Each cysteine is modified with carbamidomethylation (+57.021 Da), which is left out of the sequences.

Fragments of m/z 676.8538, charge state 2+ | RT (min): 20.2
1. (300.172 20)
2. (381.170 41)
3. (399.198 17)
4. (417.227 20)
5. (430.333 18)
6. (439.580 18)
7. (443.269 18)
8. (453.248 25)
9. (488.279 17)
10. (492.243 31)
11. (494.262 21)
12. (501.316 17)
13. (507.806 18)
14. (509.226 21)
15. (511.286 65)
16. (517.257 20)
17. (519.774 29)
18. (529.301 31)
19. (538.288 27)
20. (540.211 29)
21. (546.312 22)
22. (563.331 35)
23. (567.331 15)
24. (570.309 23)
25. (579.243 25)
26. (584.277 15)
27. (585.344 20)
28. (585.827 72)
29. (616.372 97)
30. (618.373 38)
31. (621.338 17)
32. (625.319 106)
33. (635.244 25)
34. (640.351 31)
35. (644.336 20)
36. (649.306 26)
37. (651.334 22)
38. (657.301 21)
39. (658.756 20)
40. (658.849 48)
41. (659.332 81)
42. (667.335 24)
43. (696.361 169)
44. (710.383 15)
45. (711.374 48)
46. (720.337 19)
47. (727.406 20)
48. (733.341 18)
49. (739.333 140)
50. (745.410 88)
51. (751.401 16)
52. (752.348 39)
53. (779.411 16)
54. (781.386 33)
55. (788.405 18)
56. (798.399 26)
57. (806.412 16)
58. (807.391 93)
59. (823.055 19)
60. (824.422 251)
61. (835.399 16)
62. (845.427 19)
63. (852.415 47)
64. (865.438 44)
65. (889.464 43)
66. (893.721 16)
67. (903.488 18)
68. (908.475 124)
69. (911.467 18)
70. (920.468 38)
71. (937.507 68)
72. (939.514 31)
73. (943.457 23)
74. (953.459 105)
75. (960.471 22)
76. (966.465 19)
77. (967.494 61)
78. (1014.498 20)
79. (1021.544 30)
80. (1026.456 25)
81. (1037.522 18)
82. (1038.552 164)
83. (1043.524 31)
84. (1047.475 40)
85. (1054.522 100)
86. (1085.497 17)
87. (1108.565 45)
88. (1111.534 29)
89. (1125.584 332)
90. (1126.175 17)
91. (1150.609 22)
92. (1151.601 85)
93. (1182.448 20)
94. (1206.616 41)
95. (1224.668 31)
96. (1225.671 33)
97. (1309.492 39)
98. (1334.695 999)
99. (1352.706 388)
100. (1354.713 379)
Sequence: QVSTLQASYLDK
Probability: 0.99
Calculated monoisotopic mass: 1351.6983 Da; Mass error: -3.9 ppm; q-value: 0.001
What each peak is: 511.286 -> b5-H2O, 519.774 -> y9^2, 529.301 -> b5, 538.288 -> y4, 625.319 -> y5, 696.361 -> y6, 710.383 -> b7-H2O, 711.374 -> b7-NH3, 798.399 -> b8-NH3, 806.412 -> y7-H2O, 807.391 -> y7-NH3, 824.422 -> y7, 920.468 -> y8-NH3, 937.507 -> y8, 960.471 -> b9-H2O, 1021.544 -> y9-NH3, 1038.552 -> y9, 1108.565 -> y10-NH3, 1125.584 -> y10, 1206.616 -> b11, 1224.668 -> y11, 1225.671 -> y11 isotope, 1352.706 -> precursor
Probably co-isolated: TTELYEPSTIAK/2 at m/z 676.85, with 616.372 -> y6, 745.410 -> y7, 908.475 -> y8, 1150.609 -> y10

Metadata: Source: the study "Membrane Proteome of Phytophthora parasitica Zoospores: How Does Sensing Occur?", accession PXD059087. Taxonomy: Phytophthora nicotianae. Sample details: material: zoospore flagella membrane fraction; time: zoospore stage; medium: V8 liquid medium, then 2% water agar for 7 days, zoospores released in water; extract: membrane-enriched (Mem-PER), SDS-PAGE gel band in-gel tryptic digest. Digest: trypsin. The spectra were recorded on timsTOF Pro.